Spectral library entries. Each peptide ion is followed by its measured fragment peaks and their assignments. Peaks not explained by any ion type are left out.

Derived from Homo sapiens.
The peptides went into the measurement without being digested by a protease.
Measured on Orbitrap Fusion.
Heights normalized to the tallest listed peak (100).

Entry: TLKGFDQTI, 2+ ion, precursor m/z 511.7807
(84.044,5) <immonium Q-NH3>; (84.081,8) <immonium K-NH3>; (86.096,30) <immonium L/I>; (101.071,4) <immonium Q>;
(120.081,5) <immonium F>; (132.102,14) <y1>; (187.144,20) <a2>; (215.139,8) <b2>;
(233.150,11) <y2>; (320.125,1) <internal-GFD>; (448.219,4) <internal-KGFD>; (547.325,4) <b5>;
(662.351,6) <b6>; (773.387,2) <b7-NH3>; (790.410,26) <b7>; (808.420,14) <y7>;
(873.444,14) <b8-H2O>; (891.456,34) <b8>; (1022.555,100) <parent>
Confidence in the match: 95%